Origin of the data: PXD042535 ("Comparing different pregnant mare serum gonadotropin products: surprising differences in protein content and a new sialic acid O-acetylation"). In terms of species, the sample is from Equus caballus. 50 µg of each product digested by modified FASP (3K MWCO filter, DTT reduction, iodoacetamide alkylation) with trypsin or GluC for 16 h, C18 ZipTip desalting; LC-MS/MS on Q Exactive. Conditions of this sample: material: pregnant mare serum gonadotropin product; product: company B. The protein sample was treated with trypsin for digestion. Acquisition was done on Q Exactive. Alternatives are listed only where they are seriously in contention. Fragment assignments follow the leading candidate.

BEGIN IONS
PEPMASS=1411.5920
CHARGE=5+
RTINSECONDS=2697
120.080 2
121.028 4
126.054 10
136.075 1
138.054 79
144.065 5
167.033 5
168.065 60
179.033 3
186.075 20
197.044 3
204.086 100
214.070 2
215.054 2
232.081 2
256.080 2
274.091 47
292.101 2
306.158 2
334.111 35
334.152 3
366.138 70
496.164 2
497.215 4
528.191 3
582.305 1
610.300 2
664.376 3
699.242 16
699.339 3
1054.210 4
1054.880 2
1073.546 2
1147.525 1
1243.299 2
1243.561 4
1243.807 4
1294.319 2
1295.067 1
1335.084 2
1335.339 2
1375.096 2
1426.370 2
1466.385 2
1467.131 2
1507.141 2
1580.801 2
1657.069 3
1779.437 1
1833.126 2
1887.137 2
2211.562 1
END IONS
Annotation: nothing assigned
Best match: unassigned
Observed mass: 7052.924 Da